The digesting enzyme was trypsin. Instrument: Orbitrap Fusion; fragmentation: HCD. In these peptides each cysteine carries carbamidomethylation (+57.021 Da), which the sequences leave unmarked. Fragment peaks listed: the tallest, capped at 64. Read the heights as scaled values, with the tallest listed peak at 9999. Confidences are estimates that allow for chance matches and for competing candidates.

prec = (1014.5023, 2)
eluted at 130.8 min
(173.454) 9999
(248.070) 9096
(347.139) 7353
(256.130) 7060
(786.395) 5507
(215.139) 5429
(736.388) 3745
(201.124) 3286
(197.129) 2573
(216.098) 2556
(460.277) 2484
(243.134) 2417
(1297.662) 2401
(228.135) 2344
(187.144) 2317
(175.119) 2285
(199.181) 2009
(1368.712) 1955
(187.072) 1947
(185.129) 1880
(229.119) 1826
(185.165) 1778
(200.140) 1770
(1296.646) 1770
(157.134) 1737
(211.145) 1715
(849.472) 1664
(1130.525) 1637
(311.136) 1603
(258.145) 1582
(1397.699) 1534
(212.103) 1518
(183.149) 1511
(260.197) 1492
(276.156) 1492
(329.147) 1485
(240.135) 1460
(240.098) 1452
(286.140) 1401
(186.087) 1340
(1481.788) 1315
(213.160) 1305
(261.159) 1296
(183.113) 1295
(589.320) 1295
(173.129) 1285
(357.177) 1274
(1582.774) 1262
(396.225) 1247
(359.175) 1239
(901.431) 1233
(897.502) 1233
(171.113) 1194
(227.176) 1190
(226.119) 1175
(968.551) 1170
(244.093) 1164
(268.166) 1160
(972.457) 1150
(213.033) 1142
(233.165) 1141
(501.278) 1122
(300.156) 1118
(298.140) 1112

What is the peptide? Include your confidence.
SCVVGQTSCSIIFEALEK
ID confidence: strong, 90%

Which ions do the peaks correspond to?
248.070: b2+ | 347.139: b3+ | 736.388: y6+ | 460.277: y4+ | 1296.646: y11+ | 849.472: y7+ | 258.145: y2-H2O+ | 1397.699: y12+ | 276.156: y2+ | 589.320: y5+ | 1582.774: y14+ | 359.175: int. CVV